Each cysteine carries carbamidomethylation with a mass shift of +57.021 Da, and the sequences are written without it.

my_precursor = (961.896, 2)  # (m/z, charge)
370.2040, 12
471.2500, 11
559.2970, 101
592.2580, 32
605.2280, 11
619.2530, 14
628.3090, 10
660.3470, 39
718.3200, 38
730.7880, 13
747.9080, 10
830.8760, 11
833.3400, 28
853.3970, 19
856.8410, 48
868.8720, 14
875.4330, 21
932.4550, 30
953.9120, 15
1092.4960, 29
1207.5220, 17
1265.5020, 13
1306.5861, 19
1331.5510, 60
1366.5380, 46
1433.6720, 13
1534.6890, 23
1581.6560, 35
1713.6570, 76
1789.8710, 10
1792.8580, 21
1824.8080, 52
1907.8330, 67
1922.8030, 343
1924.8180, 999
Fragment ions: 1922.8030 p, 1331.5510 y11, 592.2580 b5, 853.3970 y7, 868.8720 y14++, 730.7880 y12++
Candidate peptides:
1. GEYLEPEAT(ph)PEPEEPR (65%)
Neutral mass: 1921.777 Da

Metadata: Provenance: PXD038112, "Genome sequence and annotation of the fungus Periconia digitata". organism=Periconia digitata. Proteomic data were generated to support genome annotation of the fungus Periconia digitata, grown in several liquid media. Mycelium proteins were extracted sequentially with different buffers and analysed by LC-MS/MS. The sample: strain: Y3 (CNCM I-4278); material: mycelium. The peptides result from digestion with trypsin. MS/MS acquired on timsTOF Pro.